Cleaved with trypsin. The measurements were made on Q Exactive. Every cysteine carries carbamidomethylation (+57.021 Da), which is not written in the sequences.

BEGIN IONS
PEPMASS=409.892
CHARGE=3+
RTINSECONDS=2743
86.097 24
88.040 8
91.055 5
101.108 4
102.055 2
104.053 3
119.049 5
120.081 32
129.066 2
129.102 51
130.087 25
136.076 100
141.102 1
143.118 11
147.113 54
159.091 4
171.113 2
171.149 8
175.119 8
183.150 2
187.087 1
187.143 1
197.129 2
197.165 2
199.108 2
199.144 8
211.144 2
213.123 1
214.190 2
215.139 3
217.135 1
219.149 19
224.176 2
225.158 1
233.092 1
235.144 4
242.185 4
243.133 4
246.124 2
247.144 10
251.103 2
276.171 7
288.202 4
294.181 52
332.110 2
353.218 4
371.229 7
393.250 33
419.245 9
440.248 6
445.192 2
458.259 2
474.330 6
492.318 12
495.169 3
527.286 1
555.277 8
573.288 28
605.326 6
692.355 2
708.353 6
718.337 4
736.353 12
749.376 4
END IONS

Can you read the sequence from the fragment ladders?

Precursor: m/z 409.892; charge: 3+; neutral mass: 1226.654 Da.

Starting from water plus a proton (19.018), the y series reads from the C-terminus:
y1 147.113: +128.095 = K
y2 294.181: +147.068 = F
y3 393.250: +99.069 = V
y4 492.318: +99.068 = V
From the last y ion to the whole peptide (MH+): 735.34 = a gap, left open

b series, read from the N-terminus, starting from a proton (1.007):
b2 242.185: +241.178 = a gap consistent with K + L/I
b3 371.229: +129.044 = E
b4 458.259: +87.030 = S
b5 573.288: +115.029 = D
b6 736.353: +163.065 = Y

From these steps alone: (241.178 Da)ESDYVVFK.

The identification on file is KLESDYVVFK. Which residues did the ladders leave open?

Gap 241.178 -> KL (241.179)
The peptide's calculated mass is 1226.655 Da.

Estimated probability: 0.99
Annotation:
- 86.097: imm. L/I
- 88.040: imm. D
- 101.108: a(1)
- 102.055: imm. E
- 120.081: imm. F
- 129.102: y(1)-18
- 130.087: y(1)-17
- 136.076: imm. Y
- 147.113: y(1)
- 171.149: internal VV-28
- 197.129: y(3)^2
- 199.144: internal VV
- 214.190: a(2)
- 215.139: internal LE-28
- 219.149: internal VF-28
- 224.176: b(2)-18
- 225.158: b(2)-17
- 242.185: b(2)
- 243.133: internal LE
- 247.144: internal VF
- 276.171: y(2)-18
- 294.181: y(2)
- 332.110: internal ESD
- 353.218: b(3)-18
- 371.229: b(3)
- 393.250: y(3)
- 440.248: b(4)-18
- 445.192: internal LESD
- 458.259: b(4)
- 492.318: y(4)
- 495.169: internal ESDY
- 555.277: b(5)-18
- 573.288: b(5)
- 708.353: a(6)
- 718.337: b(6)-18
- 736.353: b(6)